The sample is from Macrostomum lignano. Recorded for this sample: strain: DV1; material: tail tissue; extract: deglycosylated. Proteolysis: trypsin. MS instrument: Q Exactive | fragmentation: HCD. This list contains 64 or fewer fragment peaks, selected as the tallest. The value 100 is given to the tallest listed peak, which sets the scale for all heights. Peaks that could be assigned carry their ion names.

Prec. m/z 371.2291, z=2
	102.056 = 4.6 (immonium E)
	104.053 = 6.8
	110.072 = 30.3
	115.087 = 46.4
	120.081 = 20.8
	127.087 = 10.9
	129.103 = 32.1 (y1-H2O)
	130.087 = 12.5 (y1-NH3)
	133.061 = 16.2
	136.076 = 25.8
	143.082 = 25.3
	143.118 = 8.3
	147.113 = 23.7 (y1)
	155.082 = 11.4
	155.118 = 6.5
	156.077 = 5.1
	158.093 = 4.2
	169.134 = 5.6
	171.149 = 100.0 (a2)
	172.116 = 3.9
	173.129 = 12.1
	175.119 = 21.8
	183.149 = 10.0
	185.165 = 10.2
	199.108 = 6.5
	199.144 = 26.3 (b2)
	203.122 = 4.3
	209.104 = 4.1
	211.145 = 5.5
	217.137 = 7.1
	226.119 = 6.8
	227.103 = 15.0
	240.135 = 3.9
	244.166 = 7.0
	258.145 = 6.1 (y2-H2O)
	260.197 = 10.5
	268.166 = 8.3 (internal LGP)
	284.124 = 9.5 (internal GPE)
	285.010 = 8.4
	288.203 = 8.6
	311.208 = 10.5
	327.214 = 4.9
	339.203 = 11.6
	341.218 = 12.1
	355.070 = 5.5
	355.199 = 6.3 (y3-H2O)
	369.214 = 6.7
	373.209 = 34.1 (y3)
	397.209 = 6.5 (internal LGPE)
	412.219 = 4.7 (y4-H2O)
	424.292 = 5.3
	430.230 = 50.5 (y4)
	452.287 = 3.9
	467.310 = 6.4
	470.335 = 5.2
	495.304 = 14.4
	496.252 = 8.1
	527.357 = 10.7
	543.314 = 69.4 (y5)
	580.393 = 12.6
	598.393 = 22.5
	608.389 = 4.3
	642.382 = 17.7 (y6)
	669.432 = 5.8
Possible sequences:
1. VVLGPEK, very strong
Mods: none
Elemental formula: C34H60N8O10
Mass error: +0.5 ppm
Bonds covered: 5 of 6
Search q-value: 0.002
Neutral mass: 740.444 Da
Stretches of unproven order: P5-E6